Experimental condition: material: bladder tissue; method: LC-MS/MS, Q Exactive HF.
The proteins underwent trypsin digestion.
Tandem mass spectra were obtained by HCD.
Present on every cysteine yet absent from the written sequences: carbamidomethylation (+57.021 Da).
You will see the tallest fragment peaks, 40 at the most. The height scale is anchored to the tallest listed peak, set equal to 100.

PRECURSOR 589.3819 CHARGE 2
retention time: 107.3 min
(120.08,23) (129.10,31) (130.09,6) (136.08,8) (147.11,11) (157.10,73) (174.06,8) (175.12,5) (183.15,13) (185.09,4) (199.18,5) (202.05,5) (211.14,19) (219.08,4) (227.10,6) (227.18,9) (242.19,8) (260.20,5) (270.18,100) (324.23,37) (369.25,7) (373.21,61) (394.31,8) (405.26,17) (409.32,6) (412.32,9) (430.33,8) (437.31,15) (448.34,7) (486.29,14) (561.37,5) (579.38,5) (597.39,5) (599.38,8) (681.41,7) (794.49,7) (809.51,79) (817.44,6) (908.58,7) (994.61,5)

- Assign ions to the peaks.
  [(129.10, "a1"), (130.09, "y1-NH3"), (147.11, "y1"), (157.10, "b1"), (183.15, "int PI-CO"), (199.18, "int IL-CO"), (211.14, "int PI"), (227.10, "int PE"), (227.18, "int IL"), (242.19, "a2"), (270.18, "b2"), (324.23, "int PIL"), (369.25, "b3"), (373.21, "y3"), (405.26, "y7^2"), (437.31, "int PILL"), (486.29, "y4"), (561.37, "b5-H2O"), (579.38, "b5"), (599.38, "y5"), (809.51, "y7"), (908.58, "y8")]

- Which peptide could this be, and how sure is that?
  (carb)-LLVPILLPEK
Certainty: 99%
Also possible: nothing close

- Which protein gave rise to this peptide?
  Mannose-P-dolichol utilization defect 1 protein (MPDU1, O75352), residues 12 to 21.

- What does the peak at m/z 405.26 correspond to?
  mz=405.26; ion=y7^2; description=the last 7 residues (PILLPEK), charge 2+